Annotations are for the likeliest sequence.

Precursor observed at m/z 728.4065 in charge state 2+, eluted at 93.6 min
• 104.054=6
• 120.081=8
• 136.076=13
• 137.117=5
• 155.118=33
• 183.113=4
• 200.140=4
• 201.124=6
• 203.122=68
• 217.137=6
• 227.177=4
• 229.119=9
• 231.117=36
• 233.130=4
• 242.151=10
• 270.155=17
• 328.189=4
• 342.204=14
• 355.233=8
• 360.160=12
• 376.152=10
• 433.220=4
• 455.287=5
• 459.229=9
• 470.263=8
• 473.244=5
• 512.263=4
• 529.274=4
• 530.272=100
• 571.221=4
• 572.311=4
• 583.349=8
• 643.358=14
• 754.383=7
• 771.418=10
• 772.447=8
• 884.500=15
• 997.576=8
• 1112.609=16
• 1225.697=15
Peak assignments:
mz,ion
270.155,y2 +DK(+8)
433.220,y3 +Y
530.272,y4 +P
643.358,y5 +I
771.418,y6 +Q
884.500,y7 +L
997.576,y8 +L
1112.609,y9 +D
1225.697,y10 +L
231.117,b2 +VM
459.229,b4 +LD
572.311,b5 +L
137.117,y1-H2O
512.263,y4-H2O
754.383,y6-NH3
203.122,a2
201.124,internal LD-CO
227.177,internal LL
229.119,internal LD
242.151,internal LQ
342.204,internal LDL
355.233,internal LLQ
360.160,internal MLD
376.152,internal PYD
455.287,internal LDLL
470.263,internal DLLQ
473.244,internal MLDL
104.054,immonium M
136.076,immonium Y
Ranked matches:
1. VMLDLLQIPYDK(+8), 0.99
PTMs: a heavy SILAC label on K12 | Elemental formula: C61[13C]6H110N12[15N]2O19S | Calculated mass: 1454.7934 Da | Mass error: +3.4 ppm | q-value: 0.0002 | Source protein: Inositol 1,4,5-trisphosphate-gated calcium channel ITPR3 (ITPR3, Q14573) | Protein positions: 1205-1216 | Residues whose order the peaks leave open: V1-M2, D11-K12

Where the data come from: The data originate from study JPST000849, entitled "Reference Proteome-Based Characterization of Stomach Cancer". organism=Homo sapiens. Quantitative proteomic characterization of stomach (gastric) cancer cell lines using a SILAC-labelled reference proteome as an internal standard. Several gastric cancer cell lines (SNU-1, SNU-5, SNU-16, MKN-45, MKN-74) were analysed with replicates and peptide fractionation. The sample: strain: SNU-16; material: cells; health: stomach cancer; fraction: fraction 6. Digestion protease: trypsin. Instrument: Q Exactive; fragmentation: HCD.